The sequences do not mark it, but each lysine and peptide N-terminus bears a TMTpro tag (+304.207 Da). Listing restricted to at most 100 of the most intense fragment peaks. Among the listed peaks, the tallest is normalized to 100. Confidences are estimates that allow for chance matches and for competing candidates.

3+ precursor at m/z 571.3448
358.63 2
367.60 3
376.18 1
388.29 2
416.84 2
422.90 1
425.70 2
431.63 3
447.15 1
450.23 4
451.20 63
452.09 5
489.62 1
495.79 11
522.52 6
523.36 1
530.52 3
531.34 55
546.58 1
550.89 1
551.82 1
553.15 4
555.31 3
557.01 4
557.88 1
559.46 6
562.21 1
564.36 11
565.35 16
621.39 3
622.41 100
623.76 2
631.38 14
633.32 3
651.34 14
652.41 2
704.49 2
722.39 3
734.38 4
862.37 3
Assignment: AASSLQQASLK
Posterior probability: 0.99
Precursor mass error: +0.0 ppm
Bond coverage: 7 of 10
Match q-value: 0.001
Source protein: Stress-70 protein, mitochondrial (Hspa9, P38647)
Protein positions: 636-646
Stretches of unproven order: A1-S4
Fragment assignments:
ion	m/z
y(1)+	451.20
y(2)+	564.36
y(3)+	651.34
y(4)+	722.39
y(5)++	425.70
b(4)+	621.39
b(5)+	734.38
b(5)++	367.60
b(6)+	862.37
b(6)++	431.63
b(7)++	495.79
b(8)++	531.34
b(10)++	631.38
b(5)-H2O++	358.63
b(10)-H2O++	622.41
precursor-H2O+++	565.35
y(1)+ M+1	452.09
y(3)+ M+1	652.41

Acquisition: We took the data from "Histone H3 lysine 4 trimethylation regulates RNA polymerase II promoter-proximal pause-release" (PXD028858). The sample comes from Mus musculus. Experimental condition: strain: E14 embryonic stem cells, DPY30-mAID; material: cells; extract: immunoprecipitate; mixed conditions: vehicle (DMSO) 0 h and auxin 8 h; anti-RNA polymerase II and IgG control pull-downs. Enzymatic digestion was performed using trypsin. MS instrument: Orbitrap Fusion Lumos | fragmentation: CID. The fragment scans are low resolution (about ±0.5 m/z).